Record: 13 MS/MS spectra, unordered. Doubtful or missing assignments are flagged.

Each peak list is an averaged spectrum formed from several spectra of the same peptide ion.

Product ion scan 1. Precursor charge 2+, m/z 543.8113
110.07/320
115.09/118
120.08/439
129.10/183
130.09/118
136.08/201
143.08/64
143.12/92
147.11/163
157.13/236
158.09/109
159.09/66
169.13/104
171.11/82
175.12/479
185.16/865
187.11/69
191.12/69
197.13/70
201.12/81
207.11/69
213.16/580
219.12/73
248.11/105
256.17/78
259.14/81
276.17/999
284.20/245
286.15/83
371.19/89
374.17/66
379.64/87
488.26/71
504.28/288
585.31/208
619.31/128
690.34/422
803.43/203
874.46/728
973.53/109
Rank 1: IVAIADIDTR
Conf.: firm, 99%
Fragment matches: 143.12 (int(VA-CO)) | 158.09 (y1-NH3) | 171.11 (int(VA)) | 175.12 (y1) | 185.16 (a2) | 213.16 (b2) | 256.17 (int(AIA)) | 259.14 (y2-NH3) | 276.17 (y2) | 284.20 (b3) | 371.19 (int(AIAD)) | 374.17 (y3-NH3) | 504.28 (y4) | 619.31 (y5) | 690.34 (y6) | 803.43 (y7) | 874.46 (y8) | 973.53 (y9)

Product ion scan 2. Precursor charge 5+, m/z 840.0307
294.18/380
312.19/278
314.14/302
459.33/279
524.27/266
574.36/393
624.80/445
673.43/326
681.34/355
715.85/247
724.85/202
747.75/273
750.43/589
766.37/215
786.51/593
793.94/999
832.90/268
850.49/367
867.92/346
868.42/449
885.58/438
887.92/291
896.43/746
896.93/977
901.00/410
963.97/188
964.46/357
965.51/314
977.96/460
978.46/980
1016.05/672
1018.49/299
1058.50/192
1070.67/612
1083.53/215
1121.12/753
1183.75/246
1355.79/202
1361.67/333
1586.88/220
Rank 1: ISEETHHALTELSTN[Deamidated]AGYPITETLSGSGDLGQVLVDAIKK
Conf.: firm, 99%
Fragment matches: 294.18 (int(PIT-H2O)) | 312.19 (int(PIT)) | 459.33 (y4) | 574.36 (y5) | 624.80 (b11++) | 673.43 (y6) | 681.34 (b12++) | 715.85 (b13-H2O++) | 724.85 (b13++) | 747.75 (y22+++) | 750.43 (y15++) | 766.37 (b14-H2O++) | 786.51 (y7) | 793.94 (y16++) | 832.90 (b15++) | 850.49 (y17++) | 868.42 (b16++) | 885.58 (y8) | 887.92 (b17-H2O++) | 896.93 (b17++) | 901.00 (y18++) | 978.46 (b18++) | 1016.05 (y20++) | 1018.49 (b9) | 1070.67 (y10) | 1083.53 (b20++) | 1121.12 (y22++) | 1183.75 (y11) | 1355.79 (y13) | 1361.67 (b12) | 1586.88 (y16)

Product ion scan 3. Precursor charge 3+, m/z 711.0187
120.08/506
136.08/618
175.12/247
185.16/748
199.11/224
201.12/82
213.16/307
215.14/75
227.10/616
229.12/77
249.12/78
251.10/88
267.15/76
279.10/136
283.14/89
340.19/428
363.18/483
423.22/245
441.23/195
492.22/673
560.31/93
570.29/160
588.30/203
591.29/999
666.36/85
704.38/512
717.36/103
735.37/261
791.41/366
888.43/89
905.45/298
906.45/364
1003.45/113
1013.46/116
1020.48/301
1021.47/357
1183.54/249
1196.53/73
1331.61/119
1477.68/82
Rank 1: IVPELTFFYDN[Deamidated]SLVEGMR
Conf.: firm, 99%
Fragment matches: 120.08 (imm(F)) | 136.08 (imm(Y)) | 175.12 (y1) | 185.16 (a2) | 199.11 (int(PE-CO)) | 201.12 (int(SL)) | 213.16 (b2) | 215.14 (int(LT)) | 227.10 (int(PE)) | 229.12 (int(VE)) | 249.12 (int(TF)) | 251.10 (int(YD-CO)) | 279.10 (int(YD)) | 340.19 (int(PEL)) | 363.18 (y3) | 441.23 (int(PELT)) | 492.22 (y4) | 588.30 (int(PELTF)) | 591.29 (y5) | 704.38 (y6) | 735.37 (int(PELTFF)) | 791.41 (y7) | 888.43 (y8-H2O) | 1003.45 (y9-H2O)

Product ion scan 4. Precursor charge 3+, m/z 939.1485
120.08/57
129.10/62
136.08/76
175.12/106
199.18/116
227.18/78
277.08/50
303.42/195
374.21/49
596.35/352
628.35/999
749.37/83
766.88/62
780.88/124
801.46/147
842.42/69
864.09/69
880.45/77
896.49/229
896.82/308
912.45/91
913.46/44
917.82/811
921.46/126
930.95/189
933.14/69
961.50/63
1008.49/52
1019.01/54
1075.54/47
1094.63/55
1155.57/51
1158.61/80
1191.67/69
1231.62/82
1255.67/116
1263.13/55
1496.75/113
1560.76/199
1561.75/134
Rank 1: IIM[Oxidation]EYLDERFPHPPLM[Oxidation]PVYPVAR
Conf.: good, 90%
Fragment matches: 120.08 (imm(F)) | 136.08 (imm(Y)) | 175.12 (y1) | 199.18 (a2) | 227.18 (b2) | 277.08 (int(M[Oxidation]E)) | 374.21 (b3) | 596.35 (y11-CH4SO++) | 628.35 (y11++) | 780.88 (b12++) | 801.46 (y7) | 917.82 (precursor-CH4SO+++) | 933.14 (precursor-H2O+++) | 961.50 (y16++) | 1019.01 (y17++) | 1075.54 (y18++) | 1094.63 (y10-CH4SO) | 1158.61 (y10) | 1191.67 (y11-CH4SO) | 1255.67 (y11) | 1496.75 (b12-CH4SO) | 1560.76 (b12) | 1561.75 (b12 iso1)

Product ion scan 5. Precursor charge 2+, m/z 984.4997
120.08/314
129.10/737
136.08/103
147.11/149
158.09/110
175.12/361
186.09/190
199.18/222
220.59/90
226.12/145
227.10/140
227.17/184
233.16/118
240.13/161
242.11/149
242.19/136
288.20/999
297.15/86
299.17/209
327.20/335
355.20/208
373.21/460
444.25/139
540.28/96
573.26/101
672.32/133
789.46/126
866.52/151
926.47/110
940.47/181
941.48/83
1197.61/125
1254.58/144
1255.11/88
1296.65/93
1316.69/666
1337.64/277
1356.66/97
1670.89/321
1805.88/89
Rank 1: KEEDAVVDDLLAEVSHAK
Conf.: good, 90%
Fragment matches: 129.10 (y1-H2O) | 147.11 (y1) | 240.13 (b2-H2O) | 355.20 (y3) | 573.26 (b5) | 672.32 (b6) | 1197.61 (y11) | 1296.65 (y12)

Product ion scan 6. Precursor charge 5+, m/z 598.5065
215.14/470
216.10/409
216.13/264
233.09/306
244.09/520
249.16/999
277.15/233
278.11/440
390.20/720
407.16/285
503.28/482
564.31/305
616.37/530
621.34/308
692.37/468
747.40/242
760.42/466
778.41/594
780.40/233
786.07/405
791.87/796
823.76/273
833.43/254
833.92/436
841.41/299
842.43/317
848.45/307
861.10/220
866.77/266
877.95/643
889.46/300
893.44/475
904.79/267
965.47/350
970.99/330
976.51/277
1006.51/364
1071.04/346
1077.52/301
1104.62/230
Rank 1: IYNEISKEAWAQWQHKQTMLINEK
Conf.: firm, 99%
Fragment matches: 216.10 (int(NE-CO)) | 216.13 (int(SK)) | 233.09 (int(TM)) | 244.09 (int(NE)) | 249.16 (a2) | 277.15 (b2) | 278.11 (int(YN)) | 390.20 (y3) | 407.16 (int(YNE)) | 503.28 (y4) | 616.37 (y5) | 621.34 (y10++) | 747.40 (y6) | 778.41 (y12++) | 786.07 (y19+++) | 823.76 (y20+++) | 833.43 (y13-H2O++) | 833.92 (y13-NH3++) | 842.43 (y13++) | 848.45 (b7) | 866.77 (y21+++) | 877.95 (y14++) | 904.79 (y22+++) | 970.99 (y15++) | 976.51 (y8) | 1006.51 (y16++) | 1071.04 (b17++) | 1104.62 (y9)

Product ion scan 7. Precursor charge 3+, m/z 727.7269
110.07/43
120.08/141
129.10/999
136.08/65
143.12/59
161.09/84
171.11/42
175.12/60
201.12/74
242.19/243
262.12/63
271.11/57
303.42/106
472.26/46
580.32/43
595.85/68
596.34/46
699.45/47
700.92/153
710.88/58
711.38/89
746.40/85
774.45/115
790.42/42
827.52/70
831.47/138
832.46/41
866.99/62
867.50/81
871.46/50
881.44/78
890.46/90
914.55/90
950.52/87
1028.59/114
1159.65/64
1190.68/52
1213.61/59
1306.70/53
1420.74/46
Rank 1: IKPADIRPDLAPLFNASNSAA
Conf.: good, 90%
Fragment matches: 120.08 (imm(F)) | 161.09 (y2) | 242.19 (b2) | 472.26 (int(PLFN)) | 595.85 (b11++) | 596.34 (b11++ iso1) | 700.92 (b13++) | 774.45 (b14++) | 831.47 (b15++) | 866.99 (b16++) | 867.50 (b16++ iso1) | 1190.68 (b11)

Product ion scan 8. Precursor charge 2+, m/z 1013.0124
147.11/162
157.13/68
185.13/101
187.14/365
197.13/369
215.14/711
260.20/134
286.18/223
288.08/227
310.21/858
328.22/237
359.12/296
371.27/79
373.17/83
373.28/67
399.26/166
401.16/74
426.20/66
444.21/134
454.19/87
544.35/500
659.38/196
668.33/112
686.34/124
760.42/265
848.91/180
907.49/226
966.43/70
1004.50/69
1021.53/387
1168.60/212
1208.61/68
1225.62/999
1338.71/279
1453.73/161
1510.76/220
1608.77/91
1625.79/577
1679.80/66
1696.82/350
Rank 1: ITIAN[Deamidated]GDIGFN[Deamidated]FTDGNLIK
Conf.: firm, 99%
Fragment matches: 147.11 (y1) | 157.13 (int(IA-CO)) | 185.13 (int(IA)) | 187.14 (a2) | 197.13 (b2-H2O) | 215.14 (b2) | 260.20 (y2) | 286.18 (int(TIA)) | 288.08 (int(N[Deamidated]GD)) | 310.21 (b3-H2O) | 328.22 (b3) | 359.12 (int(AN[Deamidated]GD)) | 371.27 (a4) | 373.28 (y3) | 399.26 (b4) | 401.16 (int(N[Deamidated]GDI)) | 544.35 (y5) | 659.38 (y6) | 668.33 (b7-H2O) | 686.34 (b7) | 760.42 (y7) | 907.49 (y8) | 1004.50 (precursor-NH3++) | 1679.80 (y16-H2O)

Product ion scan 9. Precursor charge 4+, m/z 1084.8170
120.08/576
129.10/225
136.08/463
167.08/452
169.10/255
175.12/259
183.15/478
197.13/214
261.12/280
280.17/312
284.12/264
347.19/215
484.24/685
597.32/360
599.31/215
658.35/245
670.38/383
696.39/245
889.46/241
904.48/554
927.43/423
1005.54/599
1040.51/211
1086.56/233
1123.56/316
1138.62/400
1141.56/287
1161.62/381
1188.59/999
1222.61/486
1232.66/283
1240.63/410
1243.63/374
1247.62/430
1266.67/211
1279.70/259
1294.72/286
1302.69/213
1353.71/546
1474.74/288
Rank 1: IDDAEVHFLTVIPSLPYYASLGLAYSAKLPAMDDLKAEAK
Conf.: tentative, 60%
Also possible: anything else - tentative, 40%
Fragment matches: 120.08 (imm(F)) | 129.10 (y1-H2O) | 136.08 (imm(Y)) | 347.19 (y3) | 889.46 (y8) | 927.43 (b8) | 1040.51 (b9) | 1123.56 (b10-H2O) | 1141.56 (b10) | 1188.59 (y11) | 1222.61 (b11-H2O) | 1240.63 (b11) | 1353.71 (b12)

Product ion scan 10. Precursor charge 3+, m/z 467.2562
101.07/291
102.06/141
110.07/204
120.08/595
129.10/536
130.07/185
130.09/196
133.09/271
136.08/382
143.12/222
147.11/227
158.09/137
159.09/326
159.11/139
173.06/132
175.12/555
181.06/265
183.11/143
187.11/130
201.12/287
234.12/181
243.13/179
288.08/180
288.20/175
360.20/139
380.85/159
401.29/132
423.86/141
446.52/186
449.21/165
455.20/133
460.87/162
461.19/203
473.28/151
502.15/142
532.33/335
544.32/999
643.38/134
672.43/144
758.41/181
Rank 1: IEASLQDVGAQIR
Conf.: firm, 99%
Fragment matches: 101.07 (imm(Q)) | 102.06 (imm(E)) | 158.09 (y1-NH3) | 175.12 (y1) | 243.13 (b2) | 288.20 (y2) | 544.32 (y5) | 643.38 (y6) | 758.41 (y7)

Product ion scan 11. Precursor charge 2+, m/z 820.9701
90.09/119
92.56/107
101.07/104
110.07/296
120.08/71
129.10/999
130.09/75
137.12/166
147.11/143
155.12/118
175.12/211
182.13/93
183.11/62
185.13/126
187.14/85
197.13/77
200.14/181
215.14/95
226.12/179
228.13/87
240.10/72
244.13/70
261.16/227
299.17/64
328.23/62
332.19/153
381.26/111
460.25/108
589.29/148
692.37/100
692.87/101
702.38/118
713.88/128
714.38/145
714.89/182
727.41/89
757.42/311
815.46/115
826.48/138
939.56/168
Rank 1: KAKAEAQVIIEQANK
Conf.: firm, 99%
Fragment matches: 101.07 (imm(Q)) | 129.10 (y1-H2O) | 130.09 (y1-NH3) | 147.11 (y1) | 182.13 (b2-H2O) | 183.11 (b2-NH3) | 200.14 (b2) | 244.13 (y2-NH3) | 261.16 (y2) | 299.17 (int(AQV)) | 328.23 (b3) | 332.19 (y3) | 381.26 (b4-H2O) | 460.25 (y4) | 589.29 (y5) | 702.38 (y6) | 727.41 (b7) | 815.46 (y7) | 826.48 (b8) | 939.56 (b9)

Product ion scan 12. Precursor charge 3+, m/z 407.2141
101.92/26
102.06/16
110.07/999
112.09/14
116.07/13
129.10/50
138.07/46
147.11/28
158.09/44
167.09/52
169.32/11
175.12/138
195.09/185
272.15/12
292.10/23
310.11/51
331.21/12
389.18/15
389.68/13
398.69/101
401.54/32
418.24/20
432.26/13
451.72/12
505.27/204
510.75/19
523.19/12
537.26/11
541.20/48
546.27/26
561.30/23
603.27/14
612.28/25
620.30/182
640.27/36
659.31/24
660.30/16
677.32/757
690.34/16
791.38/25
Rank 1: KATQTEEKER
Conf.: good, 90%
Fragment matches: 102.06 (imm(E)) | 112.09 (imm(R-NH3)) | 158.09 (y1-NH3) | 175.12 (y1) | 272.15 (y4-H2O++) | 401.54 (precursor-NH3+++) | 432.26 (y3) | 451.72 (y7-NH3++) | 510.75 (y8++) | 537.26 (y9-H2O++) | 546.27 (y9++) | 561.30 (y4) | 690.34 (y5) | 791.38 (y6)

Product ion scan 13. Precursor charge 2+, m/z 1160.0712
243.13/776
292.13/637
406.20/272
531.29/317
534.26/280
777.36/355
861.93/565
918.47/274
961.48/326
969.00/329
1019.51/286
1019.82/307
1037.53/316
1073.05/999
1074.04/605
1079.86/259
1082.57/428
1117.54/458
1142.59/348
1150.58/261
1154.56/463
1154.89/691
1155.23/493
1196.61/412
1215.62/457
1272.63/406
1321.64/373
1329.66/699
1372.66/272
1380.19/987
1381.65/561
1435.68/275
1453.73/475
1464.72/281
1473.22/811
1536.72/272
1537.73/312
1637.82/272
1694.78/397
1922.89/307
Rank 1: IAVIEN[Deamidated]EFGEVSVDDQLIGDR
Conf.: tentative, 60%
Also possible: IDM[Oxidation]VVDLWYARQPWNGPSR - speculative, 15%; anything else - speculative, 25%
Fragment matches, assuming the first: 1117.54 (y10) | 1272.63 (b12-NH3) | 1922.89 (y17)

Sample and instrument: Sample source (organism): Escherichia coli. The experiment used HCD for fragmentation.